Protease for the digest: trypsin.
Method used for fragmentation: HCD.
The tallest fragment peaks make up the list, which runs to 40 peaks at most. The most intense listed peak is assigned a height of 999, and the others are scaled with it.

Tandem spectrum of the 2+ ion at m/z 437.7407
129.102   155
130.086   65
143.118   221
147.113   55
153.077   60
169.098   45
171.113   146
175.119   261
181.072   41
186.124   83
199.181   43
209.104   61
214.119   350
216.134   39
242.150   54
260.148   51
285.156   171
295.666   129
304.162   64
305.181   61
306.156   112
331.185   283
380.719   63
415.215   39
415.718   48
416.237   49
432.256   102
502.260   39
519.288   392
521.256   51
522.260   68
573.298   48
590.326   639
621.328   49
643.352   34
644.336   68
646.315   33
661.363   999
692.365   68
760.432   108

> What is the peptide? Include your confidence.
[Carbamyl]-AVAASKER (0.99)

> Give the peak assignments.
175.119,y1
304.162,y2
432.256,y3
519.288,y4
260.148,y4++
590.326,y5
295.666,y5++
661.363,y6
331.185,y6++
760.432,y7
380.719,y7++
214.119,b2
285.156,b3
502.260,y4-NH3
573.298,y5-NH3
643.352,y6-H2O
644.336,y6-NH3
186.124,a2
143.118,VA-CO internal
171.113,VA internal
216.134,SK internal
242.150,VAA internal

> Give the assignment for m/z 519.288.
m/z 519.288 corresponds to y4, i.e. the last 4 residues (SKER), charge 1+.

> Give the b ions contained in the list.
b2 and b3.

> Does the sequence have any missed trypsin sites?
1, C-terminal to K6.